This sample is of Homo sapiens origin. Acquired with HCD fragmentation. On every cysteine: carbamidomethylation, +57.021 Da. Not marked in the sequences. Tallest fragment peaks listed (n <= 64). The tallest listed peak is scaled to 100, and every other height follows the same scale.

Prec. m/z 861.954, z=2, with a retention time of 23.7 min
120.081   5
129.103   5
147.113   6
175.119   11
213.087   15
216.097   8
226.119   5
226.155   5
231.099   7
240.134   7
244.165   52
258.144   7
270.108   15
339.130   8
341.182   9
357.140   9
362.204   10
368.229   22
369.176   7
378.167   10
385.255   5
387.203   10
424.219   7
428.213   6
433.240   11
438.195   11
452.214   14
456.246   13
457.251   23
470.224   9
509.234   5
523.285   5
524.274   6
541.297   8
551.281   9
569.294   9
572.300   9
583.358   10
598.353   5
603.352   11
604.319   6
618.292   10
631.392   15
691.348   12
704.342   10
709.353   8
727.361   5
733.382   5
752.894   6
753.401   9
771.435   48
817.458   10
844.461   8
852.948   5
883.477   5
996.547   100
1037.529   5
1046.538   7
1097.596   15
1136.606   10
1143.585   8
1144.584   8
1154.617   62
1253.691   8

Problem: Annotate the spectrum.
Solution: 147.113 y1; 362.204 y4; 433.240 y5; 771.435 y9; 996.547 y11; 1097.596 y12; 1154.617 y13; 1253.691 y14; 733.382 y16++; 258.144 b3; 470.224 b5; 569.294 b6; 727.361 b8; 129.103 y1-H2O; 1136.606 y13-H2O; 752.894 y17-H2O++; 240.134 b3-H2O; 452.214 b5-H2O; 551.281 b6-H2O; 709.353 b8-H2O; 541.297 a6; 852.948 p-H2O++; 213.087 internal-PD; 216.097 internal-ASG; 226.119 internal-PQ; 270.108 internal-GPD; 357.140 internal-SGPD; 369.176 internal-GPDV; 424.219 internal-TPQP; 753.401 y17-H2O++ M+1

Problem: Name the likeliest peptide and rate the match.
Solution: LSGPDVGTPQPAGLASGAK
Match confidence: confident, 99%